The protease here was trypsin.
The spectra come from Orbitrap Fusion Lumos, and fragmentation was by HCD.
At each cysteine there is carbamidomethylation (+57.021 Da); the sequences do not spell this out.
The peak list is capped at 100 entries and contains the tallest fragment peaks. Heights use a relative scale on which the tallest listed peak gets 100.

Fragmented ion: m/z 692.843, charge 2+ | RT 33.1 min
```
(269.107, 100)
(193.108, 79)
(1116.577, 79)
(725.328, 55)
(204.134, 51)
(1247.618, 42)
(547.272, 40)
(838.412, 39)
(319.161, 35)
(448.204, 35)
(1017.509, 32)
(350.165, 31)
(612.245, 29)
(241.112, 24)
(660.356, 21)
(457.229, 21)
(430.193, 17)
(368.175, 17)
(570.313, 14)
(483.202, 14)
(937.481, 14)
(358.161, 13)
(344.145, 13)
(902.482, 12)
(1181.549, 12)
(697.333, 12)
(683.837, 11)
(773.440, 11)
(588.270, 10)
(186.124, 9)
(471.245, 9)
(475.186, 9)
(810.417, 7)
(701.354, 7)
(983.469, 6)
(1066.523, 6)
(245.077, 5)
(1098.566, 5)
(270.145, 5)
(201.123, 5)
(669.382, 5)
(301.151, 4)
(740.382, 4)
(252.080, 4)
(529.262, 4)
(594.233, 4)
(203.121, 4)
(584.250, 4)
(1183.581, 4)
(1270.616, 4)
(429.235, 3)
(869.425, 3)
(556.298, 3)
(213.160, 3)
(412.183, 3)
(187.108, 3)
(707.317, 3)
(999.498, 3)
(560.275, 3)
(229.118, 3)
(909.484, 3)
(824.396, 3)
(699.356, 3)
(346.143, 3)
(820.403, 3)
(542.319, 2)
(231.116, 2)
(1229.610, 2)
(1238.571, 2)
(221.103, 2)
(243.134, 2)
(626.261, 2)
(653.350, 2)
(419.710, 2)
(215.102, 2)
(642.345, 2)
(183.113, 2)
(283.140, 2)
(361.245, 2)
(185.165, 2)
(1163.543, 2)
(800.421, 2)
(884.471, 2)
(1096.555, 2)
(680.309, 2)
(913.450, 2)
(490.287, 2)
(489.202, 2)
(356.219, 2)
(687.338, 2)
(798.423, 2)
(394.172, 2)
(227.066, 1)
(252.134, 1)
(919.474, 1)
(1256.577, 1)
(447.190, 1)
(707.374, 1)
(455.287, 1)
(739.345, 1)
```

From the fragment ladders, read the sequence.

Neutral mass 1383.671 Da (precursor m/z 692.843, 2+).

y ions, from the C-terminus, starting at water plus a proton (19.018):
y2 204.134: +185.116 = maybe G + K; order not shown
y3 319.161: +115.027 = D
y4 448.204: +129.043 = E
y5 547.272: +99.068 = V
y6 660.356: +113.084 = L/I
y7 773.440: +113.084 = L/I
y8 902.482: +129.042 = E
y9 1017.509: +115.027 = D
y10 1116.577: +99.068 = V
y11 1247.618: +131.041 = M
Intact peptide (MH+) less the final y ion: 137.06 = H

Take a proton (1.007) as the start and read the b series from the N-terminus:
b2 269.107: +268.100 = maybe H + M; order not shown
b3 368.175: +99.068 = V
b4 483.202: +115.027 = D
b5 612.245: +129.043 = E
b6 725.328: +113.083 = L/I
b7 838.412: +113.084 = L/I
b8 937.481: +99.069 = V
b9 1066.523: +129.042 = E
b10 1181.549: +115.026 = D
b11 1238.571: +57.022 = G
Between the last b ion and the whole peptide (MH+ - H2O): 128.10 = K

The spectrum is assigned to HMVDEIIVEDGK, calculated mass 1383.670 Da. Note that the steps do not separate L from I.

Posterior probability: 99%
Assigned peaks: internal IV-28 185.165, y_2-18 186.124, y_2-17 187.108, internal MV-28 203.121, y_2 204.134, internal IV 213.160, internal VD 215.102, internal DE-18 227.066, internal VE 229.118, internal MV 231.116, a_2 241.112, internal EI 243.134, internal DE 245.077, b_2 269.107, y_3-18 301.151, y_3 319.161, internal VDE 344.145, internal MVD 346.143, b_3-18 350.165, internal EII 356.219, internal DEI 358.161, b_3 368.175, b_7(2+) 419.710, y_4-18 430.193, y_4 448.204, internal EIIV 455.287, internal VDEI 457.229, internal DEII 471.245, internal MVDE 475.186, b_4 483.202, y_5-18 529.262, y_5 547.272, a_5 584.250, b_5-18 594.233, b_5 612.245, y_6-18 642.345, y_6 660.356, precursor-18(2+) 683.837, a_6 697.333, b_6-18 707.317, b_6 725.328, y_7 773.440, a_7 810.417, b_7-18 820.403, b_7 838.412, y_8-18 884.471, y_8 902.482, a_8 909.484, b_8-18 919.474, b_8 937.481, y_9-18 999.498, y_9 1017.509, b_9 1066.523, y_10-18 1098.566, y_10 1116.577, b_10-18 1163.543, b_10 1181.549, y_11-18 1229.610, b_11 1238.571, y_11 1247.618
Probably co-isolated: ISSLNESYETLK [z=2] - b_2 201.123, y_3 361.245, y_4 490.287, y_5 653.350, y_6 740.382, y_7 869.425, y_8 983.469, y_9 1096.555, y_10 1183.581, y_11 1270.616